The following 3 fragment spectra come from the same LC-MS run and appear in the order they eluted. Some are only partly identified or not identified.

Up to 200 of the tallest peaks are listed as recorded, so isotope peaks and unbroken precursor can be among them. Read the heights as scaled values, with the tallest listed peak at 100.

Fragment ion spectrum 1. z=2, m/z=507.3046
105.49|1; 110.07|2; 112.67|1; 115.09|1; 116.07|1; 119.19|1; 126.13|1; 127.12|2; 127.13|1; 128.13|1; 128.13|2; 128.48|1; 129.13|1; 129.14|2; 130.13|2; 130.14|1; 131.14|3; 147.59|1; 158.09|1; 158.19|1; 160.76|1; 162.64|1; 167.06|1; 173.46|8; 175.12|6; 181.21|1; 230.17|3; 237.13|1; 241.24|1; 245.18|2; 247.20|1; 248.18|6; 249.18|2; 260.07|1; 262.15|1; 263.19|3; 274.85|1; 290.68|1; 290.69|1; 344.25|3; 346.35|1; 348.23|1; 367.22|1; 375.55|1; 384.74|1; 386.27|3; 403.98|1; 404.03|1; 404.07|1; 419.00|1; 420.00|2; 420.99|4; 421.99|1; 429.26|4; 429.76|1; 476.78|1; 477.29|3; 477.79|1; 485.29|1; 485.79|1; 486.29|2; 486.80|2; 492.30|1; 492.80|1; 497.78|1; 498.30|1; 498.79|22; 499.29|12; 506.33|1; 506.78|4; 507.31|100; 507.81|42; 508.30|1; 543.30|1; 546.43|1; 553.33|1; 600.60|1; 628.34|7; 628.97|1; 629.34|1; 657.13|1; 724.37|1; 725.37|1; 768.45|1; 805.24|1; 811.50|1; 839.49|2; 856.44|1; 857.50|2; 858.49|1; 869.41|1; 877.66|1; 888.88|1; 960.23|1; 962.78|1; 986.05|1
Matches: none found
Precursor neutral mass: 1012.595 Da

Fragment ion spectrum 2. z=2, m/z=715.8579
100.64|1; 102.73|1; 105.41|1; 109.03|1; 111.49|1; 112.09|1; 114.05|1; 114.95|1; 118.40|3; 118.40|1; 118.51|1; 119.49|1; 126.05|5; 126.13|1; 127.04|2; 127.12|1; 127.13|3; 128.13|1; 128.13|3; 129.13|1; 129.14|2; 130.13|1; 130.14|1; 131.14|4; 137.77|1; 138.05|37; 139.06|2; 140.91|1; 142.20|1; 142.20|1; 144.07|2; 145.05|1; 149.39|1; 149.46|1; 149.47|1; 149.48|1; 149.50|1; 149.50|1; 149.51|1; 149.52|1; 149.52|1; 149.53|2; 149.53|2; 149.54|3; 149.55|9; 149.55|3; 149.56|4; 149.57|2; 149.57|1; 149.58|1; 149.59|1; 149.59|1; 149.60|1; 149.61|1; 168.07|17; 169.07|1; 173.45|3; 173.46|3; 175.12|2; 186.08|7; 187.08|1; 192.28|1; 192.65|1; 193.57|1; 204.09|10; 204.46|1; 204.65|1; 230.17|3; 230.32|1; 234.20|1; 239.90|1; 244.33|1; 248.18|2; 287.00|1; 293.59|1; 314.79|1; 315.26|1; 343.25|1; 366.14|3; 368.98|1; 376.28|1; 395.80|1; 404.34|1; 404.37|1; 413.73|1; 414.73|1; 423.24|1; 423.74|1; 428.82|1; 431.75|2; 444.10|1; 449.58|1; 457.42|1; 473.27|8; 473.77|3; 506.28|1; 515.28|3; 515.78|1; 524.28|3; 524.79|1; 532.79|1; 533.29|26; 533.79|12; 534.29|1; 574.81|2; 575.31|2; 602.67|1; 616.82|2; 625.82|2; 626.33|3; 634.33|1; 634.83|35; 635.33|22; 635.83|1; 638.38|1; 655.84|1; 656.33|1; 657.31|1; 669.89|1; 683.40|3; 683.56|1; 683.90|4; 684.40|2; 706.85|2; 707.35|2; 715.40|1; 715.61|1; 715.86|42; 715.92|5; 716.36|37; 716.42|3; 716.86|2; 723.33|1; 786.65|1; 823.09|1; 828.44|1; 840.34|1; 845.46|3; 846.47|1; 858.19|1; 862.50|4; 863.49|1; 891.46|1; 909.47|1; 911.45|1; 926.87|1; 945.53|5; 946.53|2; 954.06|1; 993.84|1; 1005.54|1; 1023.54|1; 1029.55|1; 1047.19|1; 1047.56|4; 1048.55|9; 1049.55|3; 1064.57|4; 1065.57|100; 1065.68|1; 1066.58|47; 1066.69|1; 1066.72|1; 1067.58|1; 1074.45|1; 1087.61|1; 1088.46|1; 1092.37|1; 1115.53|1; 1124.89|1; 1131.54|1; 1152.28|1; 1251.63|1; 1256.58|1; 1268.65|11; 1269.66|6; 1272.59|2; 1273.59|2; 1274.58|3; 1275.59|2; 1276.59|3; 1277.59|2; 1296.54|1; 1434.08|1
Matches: no reliable match
Precursor neutral mass: 1429.701 Da

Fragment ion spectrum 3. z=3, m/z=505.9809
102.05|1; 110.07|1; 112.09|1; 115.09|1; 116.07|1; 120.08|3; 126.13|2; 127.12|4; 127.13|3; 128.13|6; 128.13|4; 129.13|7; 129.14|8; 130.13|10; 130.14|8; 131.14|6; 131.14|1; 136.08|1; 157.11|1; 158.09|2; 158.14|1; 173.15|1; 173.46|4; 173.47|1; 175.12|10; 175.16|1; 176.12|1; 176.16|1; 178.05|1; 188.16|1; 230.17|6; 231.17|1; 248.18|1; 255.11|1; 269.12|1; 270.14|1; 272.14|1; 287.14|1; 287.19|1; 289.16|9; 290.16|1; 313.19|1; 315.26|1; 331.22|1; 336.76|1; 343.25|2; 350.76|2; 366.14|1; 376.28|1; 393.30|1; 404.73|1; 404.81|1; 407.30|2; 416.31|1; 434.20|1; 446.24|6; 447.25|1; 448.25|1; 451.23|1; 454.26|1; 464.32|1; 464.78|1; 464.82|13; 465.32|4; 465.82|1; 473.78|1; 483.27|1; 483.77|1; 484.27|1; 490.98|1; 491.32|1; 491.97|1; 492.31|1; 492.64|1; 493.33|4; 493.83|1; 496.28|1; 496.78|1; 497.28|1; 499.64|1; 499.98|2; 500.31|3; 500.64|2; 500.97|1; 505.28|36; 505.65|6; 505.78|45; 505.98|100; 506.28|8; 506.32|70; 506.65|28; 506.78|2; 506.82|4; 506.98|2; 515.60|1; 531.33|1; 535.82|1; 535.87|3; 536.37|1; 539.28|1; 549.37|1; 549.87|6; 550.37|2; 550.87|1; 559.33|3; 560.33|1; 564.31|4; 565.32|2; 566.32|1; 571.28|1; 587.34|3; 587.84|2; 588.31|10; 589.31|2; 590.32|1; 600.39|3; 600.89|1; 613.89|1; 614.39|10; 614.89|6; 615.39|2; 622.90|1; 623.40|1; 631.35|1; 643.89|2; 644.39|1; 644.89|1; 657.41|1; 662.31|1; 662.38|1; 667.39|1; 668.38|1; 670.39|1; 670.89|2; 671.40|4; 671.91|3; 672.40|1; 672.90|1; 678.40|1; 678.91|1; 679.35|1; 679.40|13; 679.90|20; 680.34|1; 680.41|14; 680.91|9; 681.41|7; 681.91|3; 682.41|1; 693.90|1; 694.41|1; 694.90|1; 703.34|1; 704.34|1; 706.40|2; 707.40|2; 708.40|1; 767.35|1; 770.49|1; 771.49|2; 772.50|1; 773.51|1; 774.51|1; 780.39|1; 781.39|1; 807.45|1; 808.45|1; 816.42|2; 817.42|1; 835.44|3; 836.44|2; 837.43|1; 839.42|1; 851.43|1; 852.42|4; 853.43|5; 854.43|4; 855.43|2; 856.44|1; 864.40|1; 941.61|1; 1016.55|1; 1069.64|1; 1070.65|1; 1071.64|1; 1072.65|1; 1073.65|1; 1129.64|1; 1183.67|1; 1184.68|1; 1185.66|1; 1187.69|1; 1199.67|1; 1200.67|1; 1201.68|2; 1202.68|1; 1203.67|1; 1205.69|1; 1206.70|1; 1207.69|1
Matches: unassigned
Precursor neutral mass: 1514.921 Da

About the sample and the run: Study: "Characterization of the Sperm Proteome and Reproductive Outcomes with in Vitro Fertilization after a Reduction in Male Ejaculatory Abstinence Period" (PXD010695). Organism(s): Homo sapiens. The peptides come from proteins digested with trypsin. The spectra come from Orbitrap Fusion, and fragmentation was by HCD.